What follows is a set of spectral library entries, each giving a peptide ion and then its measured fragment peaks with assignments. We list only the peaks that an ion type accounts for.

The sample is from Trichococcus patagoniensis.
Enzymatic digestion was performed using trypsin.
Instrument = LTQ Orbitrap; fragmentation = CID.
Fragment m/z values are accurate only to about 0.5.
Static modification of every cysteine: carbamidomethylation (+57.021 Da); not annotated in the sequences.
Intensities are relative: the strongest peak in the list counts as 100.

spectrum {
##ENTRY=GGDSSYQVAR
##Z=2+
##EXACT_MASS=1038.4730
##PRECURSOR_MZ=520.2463
Peak m/z	RA	Ion
175.16	11	y1
246.24	21	y2
289.10	3	a4
317.24	9	b4
345.24	13	y3
404.15	19	b5
473.29	31	y4
511.03	100	p-H2O++
549.06	8	b6-H2O
567.01	15	b6
636.38	47	y5
677.25	5	b7-H2O
695.08	11	b7
723.31	34	y6
810.20	11	y7
}
Assignment confidence: 0.99

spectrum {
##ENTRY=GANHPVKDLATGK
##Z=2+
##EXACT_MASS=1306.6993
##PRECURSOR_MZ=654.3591
Peak m/z	RA	Ion
305.10	8	y3
352.23	19	a4
376.06	4	y4
380.07	19	b4
381.19	4	b4 13C
464.82	3	y9++
489.22	21	y5
490.32	5	y5 13C
533.37	20	y10++
543.88	10	b11-H2O++
581.21	20	b12++ or y11-H2O++
590.49	35	y11++
604.32	4	y6
645.53	75	p-H2O++
732.32	4	y7
801.26	10	b8-H2O
819.20	16	b8
831.43	3	y8
910.41	18	y9-H2O
928.35	100	y9
929.41	22	y9 13C
1003.44	21	b10
1004.46	4	b10 13C
1104.47	9	b11
1105.49	4	b11 13C
}
Assignment confidence: 0.99

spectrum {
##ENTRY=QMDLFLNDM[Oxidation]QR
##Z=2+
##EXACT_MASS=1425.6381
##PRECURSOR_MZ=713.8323
Peak m/z	RA	Ion
374.98	3	b3
470.06	8	b4-H2O or y7++
470.88	8	b4-NH3
488.08	4	b4
565.20	10	y4
679.13	40	y5
704.67	100	p-H2O++
748.04	10	b6
775.29	4	y6-NH3
792.19	39	y6
939.12	27	y7
1034.43	2	y8-H2O
1052.47	4	y8
}
Assignment confidence: 0.99

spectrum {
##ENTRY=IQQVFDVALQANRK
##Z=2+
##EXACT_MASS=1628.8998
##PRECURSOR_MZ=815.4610
Peak m/z	RA	Ion
241.86	10	b2
370.09	30	b3
417.26	11	y3
468.96	23	b4
488.40	35	y4
489.35	7	y4 13C
598.22	10	b5-H2O or y5-H2O
616.34	47	y5 or b5
695.00	82	y12++
729.47	43	y6
758.90	31	y13++
800.44	82	y7
801.57	18	y7 13C
830.21	15	b7
883.46	11	b8-H2O
899.38	96	y8
900.56	41	y8 13C
901.26	26	b8
996.47	15	b9-H2O or y9-H2O
1014.53	57	y9
1015.44	24	y9 13C
1143.47	9	y10-H2O
1161.50	100	y10
1162.61	42	y10 13C
1242.42	7	y11-H2O
1243.56	15	y11-NH3
1260.56	52	y11
1261.55	21	y11 13C
1371.62	11	y12-NH3
1388.70	55	y12
1389.70	14	y12 13C
}
Assignment confidence: 0.99

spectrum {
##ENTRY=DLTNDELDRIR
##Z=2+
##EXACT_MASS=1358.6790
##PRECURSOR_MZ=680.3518
Peak m/z	RA	Ion
288.18	3	y2
401.21	14	y6++
444.20	19	y3 or b4
622.95	100	y10++
671.58	32	p-H2O++
1072.29	2	b9
1185.28	6	b10
1186.33	3	b10 13C
}
Assignment confidence: 0.99

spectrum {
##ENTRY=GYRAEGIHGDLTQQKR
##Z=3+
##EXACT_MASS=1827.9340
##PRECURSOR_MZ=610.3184
Peak m/z	RA	Ion
360.24	6	b3-NH3
387.34	19	y6++
420.28	7	a4
431.25	10	y3
442.94	54	b8++
471.32	19	b9++
473.24	15	y8++
528.89	89	b10++
541.71	31	y9++
559.27	18	y4
560.32	6	y4 13C
577.24	27	b5
578.41	8	b5 13C
585.19	28	b11++
598.76	58	y10++
627.01	40	y11++
634.38	16	b6
635.64	7	b12++
660.54	28	y5
661.51	9	y5 13C
700.05	6	b13++
726.77	14	y13++
747.26	100	b7
748.29	33	b7 13C
763.96	26	b14++
773.38	22	y6
774.48	10	y6 13C
819.09	11	b15-H2O++
828.02	48	b15++
884.28	21	b8
885.34	9	b8 13C
888.57	19	y7
927.49	8	y8-H2O
945.52	55	y8
946.49	21	y8 13C
1056.38	8	b10
}
Assignment confidence: 0.99